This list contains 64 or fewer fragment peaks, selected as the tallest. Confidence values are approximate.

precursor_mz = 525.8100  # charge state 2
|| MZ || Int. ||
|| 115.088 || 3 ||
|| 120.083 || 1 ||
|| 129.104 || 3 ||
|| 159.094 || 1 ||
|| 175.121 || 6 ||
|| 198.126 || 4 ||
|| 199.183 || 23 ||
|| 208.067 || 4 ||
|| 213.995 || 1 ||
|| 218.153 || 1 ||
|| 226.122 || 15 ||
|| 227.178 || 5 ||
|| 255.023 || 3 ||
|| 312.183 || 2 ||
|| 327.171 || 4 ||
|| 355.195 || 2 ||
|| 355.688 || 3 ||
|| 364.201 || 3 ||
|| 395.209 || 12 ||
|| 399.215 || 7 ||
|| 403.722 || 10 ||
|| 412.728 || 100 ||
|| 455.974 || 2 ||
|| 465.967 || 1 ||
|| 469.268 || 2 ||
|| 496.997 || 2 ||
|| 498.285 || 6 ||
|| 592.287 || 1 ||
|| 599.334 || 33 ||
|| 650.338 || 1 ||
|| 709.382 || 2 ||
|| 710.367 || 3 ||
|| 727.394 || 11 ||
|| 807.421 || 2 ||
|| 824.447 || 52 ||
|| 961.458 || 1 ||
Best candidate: LIPQTVSHR
Confidence: 99%
Close rivals: none in contention
Mods: none; Theoretical neutral mass: 1049.5982 Da; Precursor mass error: +6.9 ppm; Backbone bonds with an ion: 8 of 8; From protein: Gamma-crystallin C (CRYGC, P07315); Species: Homo sapiens; Measured neutral mass: 1049.605 Da; Stretches of unproven order: none
Fragment assignments:
175.121,y_1
198.126,internal PQ-CO
199.183,a_2
226.122,internal PQ
227.178,b_2
312.183,y_2
327.171,internal PQT
355.195,y_6-H2O^2
355.688,y_6-NH3^2
364.201,y_6^2
399.215,y_3
403.722,y_7-H2O^2
412.728,y_7^2
469.268,y_8^2
498.285,y_4
599.334,y_5
650.338,internal PQTVSH
709.382,y_6-H2O
710.367,y_6-NH3
727.394,y_6
807.421,y_7-NH3
824.447,y_7

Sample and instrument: The sample was prepared from Homo sapiens. Tandem mass spectra were obtained by HCD.